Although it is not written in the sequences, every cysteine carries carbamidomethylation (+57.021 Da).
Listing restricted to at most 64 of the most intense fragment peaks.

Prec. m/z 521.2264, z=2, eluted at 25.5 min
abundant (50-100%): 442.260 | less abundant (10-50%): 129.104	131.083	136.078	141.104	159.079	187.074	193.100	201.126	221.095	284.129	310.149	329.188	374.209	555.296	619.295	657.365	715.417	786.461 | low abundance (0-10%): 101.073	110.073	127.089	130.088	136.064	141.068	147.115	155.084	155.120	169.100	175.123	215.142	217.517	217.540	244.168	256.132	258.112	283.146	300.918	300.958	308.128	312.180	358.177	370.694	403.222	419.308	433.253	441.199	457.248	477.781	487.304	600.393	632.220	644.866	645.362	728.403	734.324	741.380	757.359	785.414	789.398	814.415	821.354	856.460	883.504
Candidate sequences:
1. GYSDPEM(+15.99)AR: 0.90
Mods: oxidation on M7 | Elemental formula: C42H64N12O17S | Calculated mass: 1040.4233 Da | Share of listed intensity explained: 25% | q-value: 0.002 | Organism: Brochothrix thermosphacta | Measured neutral mass: 1040.438 Da | Residues whose order the peaks leave open: G1-Y2, P5-A8
Identified fragments: [(175.123, "y1"), (619.295, "y5"), (310.149, "y5(2+)"), (734.324, "y6"), (821.354, "y7"), (221.095, "b2"), (308.128, "b3"), (555.296, "y5-CH4SO"), (757.359, "y7-CH4SO"), (193.100, "a2"), (136.078, "imm(Y)")]

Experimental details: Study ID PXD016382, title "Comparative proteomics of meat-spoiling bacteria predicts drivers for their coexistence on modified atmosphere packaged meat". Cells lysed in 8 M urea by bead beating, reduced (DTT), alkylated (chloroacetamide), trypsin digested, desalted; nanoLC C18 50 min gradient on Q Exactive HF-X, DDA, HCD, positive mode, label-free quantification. Sample conditions: material: bacterial cells; medium: meat simulation medium; time: exponential growth phase. Enzyme: trypsin. The instrument in this experiment was Q Exactive HF-X; ions were fragmented by HCD.